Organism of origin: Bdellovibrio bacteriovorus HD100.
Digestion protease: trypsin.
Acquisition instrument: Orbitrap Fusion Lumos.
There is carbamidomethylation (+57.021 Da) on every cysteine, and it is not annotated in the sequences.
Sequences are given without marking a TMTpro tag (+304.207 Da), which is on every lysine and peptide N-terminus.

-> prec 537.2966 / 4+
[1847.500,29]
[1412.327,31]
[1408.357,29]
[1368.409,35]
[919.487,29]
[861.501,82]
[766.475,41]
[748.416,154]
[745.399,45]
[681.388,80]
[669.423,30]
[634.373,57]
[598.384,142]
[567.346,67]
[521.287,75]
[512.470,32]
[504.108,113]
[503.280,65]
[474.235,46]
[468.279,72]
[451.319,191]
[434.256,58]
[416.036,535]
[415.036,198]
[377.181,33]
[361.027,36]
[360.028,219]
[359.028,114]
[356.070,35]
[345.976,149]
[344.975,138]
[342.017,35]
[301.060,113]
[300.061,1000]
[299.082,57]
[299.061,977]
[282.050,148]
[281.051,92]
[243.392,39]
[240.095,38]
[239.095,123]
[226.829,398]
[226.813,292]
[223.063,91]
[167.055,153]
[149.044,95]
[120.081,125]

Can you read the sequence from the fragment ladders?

The precursor at m/z 537.2966, charge 4+, has a neutral mass of 2145.157 Da.

The y-ion series, read from the C-terminus, with a start of 19.018 (water plus a proton):
y1 451.319: +432.301 = K(+304.21)
y2 598.384: +147.065 = F
y3 669.423: +71.039 = A
y4 766.475: +97.052 = P
The gap from the last y ion to the whole peptide (MH+) is 1379.69, which corresponds to a stretch that the mass alone does not identify

b series, read from the N-terminus, beginning at a proton (1.007):
b1 434.256: +433.249 = E with the terminal +304.21
b2 521.287: +87.031 = S
b3 634.373: +113.086 = L/I
b4 748.416: +114.043 = N
b5 861.501: +113.085 = L/I

b 861.501 plus y 766.475 differs from the neutral mass plus two protons by 519.20 = a stretch that the mass alone does not identify

These steps get as far as ESLNL(519.20 Da)PAFK, leaving the gaps open. I and L are not distinguished.

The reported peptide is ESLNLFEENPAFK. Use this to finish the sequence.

- FEEN: calculated 519.197, observed 519.20
Total: 2145.160 Da calculated, 2145.157 Da from the precursor.

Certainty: almost certain, 99%
Fragment assignments:
* 120.081 = imm F
* 434.256 = b1
* 451.319 = y1
* 503.280 = b2-H2O
* 521.287 = b2
* 598.384 = y2
* 634.373 = b3
* 669.423 = y3
* 748.416 = b4
* 766.475 = y4
* 861.501 = b5